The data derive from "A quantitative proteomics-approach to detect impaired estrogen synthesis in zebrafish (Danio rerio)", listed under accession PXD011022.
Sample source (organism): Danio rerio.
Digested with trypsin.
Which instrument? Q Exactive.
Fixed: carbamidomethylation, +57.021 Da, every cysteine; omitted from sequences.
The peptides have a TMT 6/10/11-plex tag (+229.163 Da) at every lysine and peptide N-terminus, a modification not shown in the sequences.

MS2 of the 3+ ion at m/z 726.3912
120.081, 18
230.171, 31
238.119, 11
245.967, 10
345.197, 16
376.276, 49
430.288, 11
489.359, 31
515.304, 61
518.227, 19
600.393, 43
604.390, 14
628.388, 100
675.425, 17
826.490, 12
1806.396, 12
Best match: DIGLPTGFDIDEADLK, 0.99
Intensity explained: 93%; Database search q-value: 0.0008; Neutral mass: 2176.152 Da; Cleavage: one end was not made by the enzyme
Peak labels:
376.276,y1+
489.359,y2+
604.390,y3+
675.425,y4+
345.197,b1+
515.304,b3+
628.388,b4+
826.490,b6+
430.288,a2+
600.393,a4+
518.227,int PTGFD
120.081,immonium F
230.171,tag ion